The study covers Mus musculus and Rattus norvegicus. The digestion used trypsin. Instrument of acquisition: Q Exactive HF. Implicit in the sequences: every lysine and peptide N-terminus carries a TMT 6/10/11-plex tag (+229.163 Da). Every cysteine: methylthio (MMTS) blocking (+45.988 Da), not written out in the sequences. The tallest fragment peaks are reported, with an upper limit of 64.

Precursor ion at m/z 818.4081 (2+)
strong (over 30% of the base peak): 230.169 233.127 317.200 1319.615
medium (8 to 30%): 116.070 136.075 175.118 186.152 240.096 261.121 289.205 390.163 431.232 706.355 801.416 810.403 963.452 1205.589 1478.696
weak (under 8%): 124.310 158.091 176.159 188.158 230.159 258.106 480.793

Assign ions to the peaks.
175.118 y1; 431.232 y3; 801.416 y6; 1319.615 y10; 317.200 b1; 706.355 b4; 963.452 b6; 1205.589 b8; 158.091 y1-NH3; 289.205 a1; 233.127 PY-CO internal; 240.096 EQ-H2O internal; 258.106 EQ internal; 261.121 PY internal; 390.163 PYE internal; 136.075 Imm-Y; 230.169 tag ion

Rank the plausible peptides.
1) SPYEEQLEQQR 99%

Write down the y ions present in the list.
y1, y3, y6 and y10.

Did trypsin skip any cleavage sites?
Missed cleavages: none.